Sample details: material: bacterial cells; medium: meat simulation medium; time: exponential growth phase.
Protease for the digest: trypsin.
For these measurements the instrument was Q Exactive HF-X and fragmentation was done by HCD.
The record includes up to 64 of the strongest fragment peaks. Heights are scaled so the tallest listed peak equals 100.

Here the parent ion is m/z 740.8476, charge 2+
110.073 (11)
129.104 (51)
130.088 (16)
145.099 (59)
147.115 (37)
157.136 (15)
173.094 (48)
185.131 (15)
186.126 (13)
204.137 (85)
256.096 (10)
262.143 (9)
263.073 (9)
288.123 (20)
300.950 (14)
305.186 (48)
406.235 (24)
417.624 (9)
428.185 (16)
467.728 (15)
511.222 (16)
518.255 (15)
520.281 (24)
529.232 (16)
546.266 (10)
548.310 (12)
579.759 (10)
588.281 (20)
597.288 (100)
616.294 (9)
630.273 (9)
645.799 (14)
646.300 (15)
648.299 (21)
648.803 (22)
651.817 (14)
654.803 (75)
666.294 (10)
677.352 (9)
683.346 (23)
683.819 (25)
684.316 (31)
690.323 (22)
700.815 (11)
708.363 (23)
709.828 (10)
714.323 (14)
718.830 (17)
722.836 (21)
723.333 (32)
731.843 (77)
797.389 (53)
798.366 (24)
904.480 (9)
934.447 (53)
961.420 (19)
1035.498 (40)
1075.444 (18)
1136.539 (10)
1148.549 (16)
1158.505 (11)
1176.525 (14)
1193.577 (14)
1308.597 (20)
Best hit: TADGTTHNYNTTGK (99%)
Mods: none | Formula: C60H93N19O25 | Calculated mass: 1479.6590 Da | Mass error: +14.6 ppm | Share of listed intensity explained: 70% | Bonds covered: 13 of 13 | Peptide ends: one end was not made by the enzyme
Peak identities:
110.073 (11) <Imm-H>
129.104 (51) <y1-H2O>
130.088 (16) <y1-NH3>
145.099 (59) <a2>
147.115 (37) <y1>
157.136 (15) <?>
173.094 (48) <b2>
185.131 (15) <?>
186.126 (13) <y2-H2O>
204.137 (85) <y2>
256.096 (10) <?>
262.143 (9) <?>
263.073 (9) <?>
288.123 (20) <b3>
300.950 (14) <?>
305.186 (48) <y3>
406.235 (24) <y4>
417.624 (9) <?>
428.185 (16) <b5-H2O>
467.728 (15) <y8++>
511.222 (16) <?>
518.255 (15) <y9++>
520.281 (24) <y5>
529.232 (16) <b6-H2O>
546.266 (10) <?>
548.310 (12) <?>
579.759 (10) <?>
588.281 (20) <y11-H2O++>
597.288 (100) <y11++>
616.294 (9) <?>
630.273 (9) <b12-H2O++>
645.799 (14) <y12-H2O++>
646.300 (15) <y12-H2O++ 13C>
648.299 (21) <?>
648.803 (22) <?>
651.817 (14) <?>
654.803 (75) <y12++>
666.294 (10) <b7-H2O>
677.352 (9) <?>
683.346 (23) <y6>
683.819 (25) <?>
684.316 (31) <?>
690.323 (22) <y13++>
700.815 (11) <?>
708.363 (23) <?>
709.828 (10) <?>
714.323 (14) <?>
718.830 (17) <?>
722.836 (21) <?>
723.333 (32) <?>
731.843 (77) <parent-H2O++>
797.389 (53) <y7>
798.366 (24) <?>
904.480 (9) <?>
934.447 (53) <y8>
961.420 (19) <b9>
1035.498 (40) <y9>
1075.444 (18) <?>
1136.539 (10) <y10>
1148.549 (16) <?>
1158.505 (11) <b11-H2O>
1176.525 (14) <?>
1193.577 (14) <y11>
1308.597 (20) <y12>